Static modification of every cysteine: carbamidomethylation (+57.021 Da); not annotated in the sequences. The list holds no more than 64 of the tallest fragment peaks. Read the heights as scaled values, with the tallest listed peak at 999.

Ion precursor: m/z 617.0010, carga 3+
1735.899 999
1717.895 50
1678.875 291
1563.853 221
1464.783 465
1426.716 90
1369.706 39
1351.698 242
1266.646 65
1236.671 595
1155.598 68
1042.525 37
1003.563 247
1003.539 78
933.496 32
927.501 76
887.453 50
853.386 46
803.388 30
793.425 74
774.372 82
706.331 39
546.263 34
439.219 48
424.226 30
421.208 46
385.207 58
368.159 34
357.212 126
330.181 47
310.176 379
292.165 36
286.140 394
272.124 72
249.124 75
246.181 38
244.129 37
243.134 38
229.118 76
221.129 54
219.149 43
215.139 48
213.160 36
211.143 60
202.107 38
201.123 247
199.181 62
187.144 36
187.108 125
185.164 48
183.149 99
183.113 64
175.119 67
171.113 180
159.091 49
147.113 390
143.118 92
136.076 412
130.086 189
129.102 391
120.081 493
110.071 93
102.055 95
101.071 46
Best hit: IGDVIDFRGPGGLLEYK
Estimated confidence: 99%
Alternative assignments: n/a
Precursor error: +1.6 ppm | Intensity explained: 76% | Cleavages seen: 10 of 16 | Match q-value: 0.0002 | Protein: NADH-cytochrome b5 reductase (cyb5r1, Q7ZVF8) | Protein positions: 139-155 | Neutral mass: 1847.981 Da | Residues the ladder does not order: F7-R8, G9-L14
Marked peaks: 147.113: y1, 310.176: y2, 439.219: y3, 933.496: y9, 1236.671: y11, 1351.698: y12, 1464.783: y13, 1563.853: y14, 1678.875: y15, 1735.899: y16, 171.113: b2, 286.140: b3, 385.207: b4, 129.102: y1-H2O, 130.086: y1-NH3, 292.165: y2-H2O, 421.208: y3-H2O, 1717.895: y16-H2O, 143.118: a2, 357.212: a4, 185.164: internal VI-CO, 201.123: internal ID-CO, 213.160: internal VI, 215.139: internal LE-CO, 229.118: internal ID, 243.134: internal LE, 272.124: internal GDV, 102.055: imm(E), 120.081: imm(F), 136.076: imm(Y)

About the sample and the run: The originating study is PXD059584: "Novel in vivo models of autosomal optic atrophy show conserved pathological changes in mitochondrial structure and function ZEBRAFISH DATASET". The analysed material came from Danio rerio. Sample conditions: material: larval heads. The proteins underwent trypsin digestion. MS instrument: Q Exactive. Charge deconvolution was applied to those fragments whose charge was readable.